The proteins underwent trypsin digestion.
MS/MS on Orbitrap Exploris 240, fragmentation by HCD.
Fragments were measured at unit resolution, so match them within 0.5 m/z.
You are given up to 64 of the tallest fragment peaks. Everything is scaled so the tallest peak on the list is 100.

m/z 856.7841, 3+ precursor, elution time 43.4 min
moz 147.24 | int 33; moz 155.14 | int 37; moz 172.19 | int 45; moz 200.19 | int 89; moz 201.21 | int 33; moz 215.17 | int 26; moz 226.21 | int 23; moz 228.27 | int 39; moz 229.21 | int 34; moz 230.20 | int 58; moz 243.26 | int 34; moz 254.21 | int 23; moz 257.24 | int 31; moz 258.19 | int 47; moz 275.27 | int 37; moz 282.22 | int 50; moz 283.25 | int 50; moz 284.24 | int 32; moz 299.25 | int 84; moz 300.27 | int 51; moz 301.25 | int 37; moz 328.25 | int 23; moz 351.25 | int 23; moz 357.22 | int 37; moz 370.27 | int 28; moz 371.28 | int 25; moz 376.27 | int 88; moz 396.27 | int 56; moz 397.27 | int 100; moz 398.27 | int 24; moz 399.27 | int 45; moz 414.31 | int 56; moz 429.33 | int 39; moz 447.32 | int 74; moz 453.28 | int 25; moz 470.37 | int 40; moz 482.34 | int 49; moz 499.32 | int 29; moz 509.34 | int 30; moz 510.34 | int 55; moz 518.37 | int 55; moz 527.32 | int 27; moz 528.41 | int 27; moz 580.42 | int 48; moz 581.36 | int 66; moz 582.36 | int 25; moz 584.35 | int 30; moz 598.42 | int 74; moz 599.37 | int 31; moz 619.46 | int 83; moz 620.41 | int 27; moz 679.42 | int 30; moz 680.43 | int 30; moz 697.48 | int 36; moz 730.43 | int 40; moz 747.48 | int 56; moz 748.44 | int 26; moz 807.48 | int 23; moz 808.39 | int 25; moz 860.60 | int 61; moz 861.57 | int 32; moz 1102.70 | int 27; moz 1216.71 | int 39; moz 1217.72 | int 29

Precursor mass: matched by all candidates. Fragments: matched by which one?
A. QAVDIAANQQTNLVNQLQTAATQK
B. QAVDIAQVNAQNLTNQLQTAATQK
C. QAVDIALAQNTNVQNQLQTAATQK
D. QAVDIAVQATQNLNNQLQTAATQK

D, peptide QAVDIAVQATQNLNNQLQTAATQK.

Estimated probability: 0.99
Ion assignments:
200.19,b2
376.27,y3
299.25,b3
619.46,y6
447.32,y4
598.42,b6
860.60,y8
396.27,b4-H2O
414.31,b4
747.48,y7
518.37,y5
580.42,b6-H2O
172.19,a2
1216.71,y11
275.27,y2
697.48,b7
147.24,y1
861.57,y8 isotope
599.37,b6 isotope
257.24,y2-H2O
509.34,b5-H2O
679.42,b7-H2O
499.32,a5 or b10 2+
1217.72,y11 isotope
527.32,b5
1102.70,y10
748.44,y7 isotope
807.48,b8-H2O